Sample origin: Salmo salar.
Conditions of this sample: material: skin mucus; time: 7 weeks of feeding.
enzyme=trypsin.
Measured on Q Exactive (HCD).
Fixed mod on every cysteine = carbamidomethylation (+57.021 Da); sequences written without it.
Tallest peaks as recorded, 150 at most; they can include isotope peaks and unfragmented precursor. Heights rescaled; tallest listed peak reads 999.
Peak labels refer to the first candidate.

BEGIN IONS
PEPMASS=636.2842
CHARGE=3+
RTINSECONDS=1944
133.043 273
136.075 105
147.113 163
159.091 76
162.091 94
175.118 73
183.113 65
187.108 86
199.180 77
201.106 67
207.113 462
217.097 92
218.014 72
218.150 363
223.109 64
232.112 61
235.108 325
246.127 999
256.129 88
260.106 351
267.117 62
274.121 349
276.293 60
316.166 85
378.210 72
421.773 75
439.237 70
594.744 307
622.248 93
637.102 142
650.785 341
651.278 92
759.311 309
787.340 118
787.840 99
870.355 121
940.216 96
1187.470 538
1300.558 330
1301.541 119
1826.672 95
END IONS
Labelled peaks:
147.113: y1 +K
218.150: y2 +A
622.248: y5 +CDE
759.311: y6 +H
1187.470: y10
1300.558: y11 +L
650.785: y11(2+)
787.340: y13(2+) +CI
235.108: b2 +FS
217.097: b2-H2O
316.166: b3-H2O
207.113: a2
187.108: SV internal
232.112: VC-CO internal
246.127: CI-CO internal
260.106: VC internal
274.121: CI internal
133.043: imm. C(cam)
787.840: y13(2+) M+1
Ranking: {"FSVCILGDQQHCDEAK": 0.99}
Molecular formula: C79H123N23O28S2; Precursor error: -2.2 ppm; Share of listed intensity explained: 72%; Backbone bonds with an ion: 8 of 15; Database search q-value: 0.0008; Observed mass: 1905.831 Da